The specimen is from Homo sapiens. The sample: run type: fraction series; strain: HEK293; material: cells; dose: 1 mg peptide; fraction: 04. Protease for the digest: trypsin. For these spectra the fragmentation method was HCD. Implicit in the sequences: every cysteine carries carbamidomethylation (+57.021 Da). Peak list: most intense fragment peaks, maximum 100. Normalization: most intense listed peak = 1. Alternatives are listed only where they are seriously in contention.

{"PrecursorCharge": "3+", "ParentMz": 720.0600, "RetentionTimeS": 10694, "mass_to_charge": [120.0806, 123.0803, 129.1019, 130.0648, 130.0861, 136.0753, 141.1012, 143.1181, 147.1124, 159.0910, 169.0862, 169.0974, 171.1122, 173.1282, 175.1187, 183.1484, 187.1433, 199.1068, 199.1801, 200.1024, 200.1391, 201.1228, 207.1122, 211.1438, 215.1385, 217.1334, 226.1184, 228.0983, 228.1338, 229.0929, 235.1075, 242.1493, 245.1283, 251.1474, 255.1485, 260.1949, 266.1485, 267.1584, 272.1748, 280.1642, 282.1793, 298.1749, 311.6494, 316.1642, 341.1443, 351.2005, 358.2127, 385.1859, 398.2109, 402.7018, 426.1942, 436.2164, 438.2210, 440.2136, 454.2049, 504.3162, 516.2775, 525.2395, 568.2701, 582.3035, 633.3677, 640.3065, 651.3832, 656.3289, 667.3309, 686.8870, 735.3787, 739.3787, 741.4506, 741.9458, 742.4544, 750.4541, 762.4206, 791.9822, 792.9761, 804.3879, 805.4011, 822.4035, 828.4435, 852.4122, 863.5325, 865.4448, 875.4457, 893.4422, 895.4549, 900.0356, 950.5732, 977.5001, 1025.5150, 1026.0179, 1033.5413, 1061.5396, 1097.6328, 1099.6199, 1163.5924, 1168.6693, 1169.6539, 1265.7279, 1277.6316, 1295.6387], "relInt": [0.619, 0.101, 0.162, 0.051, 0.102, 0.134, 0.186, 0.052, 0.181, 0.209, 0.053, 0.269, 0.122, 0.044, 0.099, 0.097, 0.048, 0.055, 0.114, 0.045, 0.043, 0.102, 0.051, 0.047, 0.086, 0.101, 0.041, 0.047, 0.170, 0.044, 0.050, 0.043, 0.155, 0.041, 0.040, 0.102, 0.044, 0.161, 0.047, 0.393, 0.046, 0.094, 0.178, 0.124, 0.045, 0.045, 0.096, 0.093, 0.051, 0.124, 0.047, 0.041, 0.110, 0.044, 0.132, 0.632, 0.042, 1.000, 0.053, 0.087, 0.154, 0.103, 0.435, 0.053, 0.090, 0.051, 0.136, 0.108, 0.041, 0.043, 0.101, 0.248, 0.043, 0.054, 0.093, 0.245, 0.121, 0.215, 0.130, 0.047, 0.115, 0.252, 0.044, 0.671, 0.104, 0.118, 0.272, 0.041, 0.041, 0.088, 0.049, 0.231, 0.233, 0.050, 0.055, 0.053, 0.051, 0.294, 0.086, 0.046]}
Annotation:
147.1124 → y1 +K
260.1949 → y2 +L
504.3162 → y4 +PF
651.3832 → y5 +F
750.4541 → y6 +V
863.5325 → y7 +L
950.5732 → y8 +S
1097.6328 → y9 +F
1168.6693 → y10 +A
1265.7279 → y11 +P
633.3677 → y11^2+
525.2395 → b6
735.3787 → b8 +PL
822.4035 → b9 +S
893.4422 → b10 +A
1061.5396 → b12 +PA
1295.6387 → b14 +FS
129.1019 → y1-H2O
130.0861 → y1-NH3
804.3879 → b9-H2O
1277.6316 → b14-H2O
865.4448 → a10
141.1012 → int. AP-CO
169.0974 → int. AP
173.1282 → int. LS-CO
183.1484 → int. PL-CO
200.1024 → int. GAA
201.1228 → int. LS
207.1122 → int. FS-CO
211.1438 → int. PL
217.1334 → int. FP-CO
226.1184 → int. PGA
235.1075 → int. FS
245.1283 → int. FP
280.1642 → int. PLS-H2O
282.1793 → int. APL
298.1749 → int. PLS
316.1642 → int. PAF
358.2127 → int. PFL
516.2775 → int. PAFSL
120.0806 → immonium F
Proposed peptide: (+42.01)-GEPGAAPLSAPAFSLVFPFLK, probability 0.90
Formula: C105H156N22O27
Monoisotopic mass: 2157.1510 Da
Error: +3.3 ppm
Bonds covered: 13 of 20
Source protein: Stalled ribosome sensor GCN1 (GCN1, Q92616)
Protein positions: 966-986
Residues the ladder does not order: G1-A6, P7-L8, P18-F19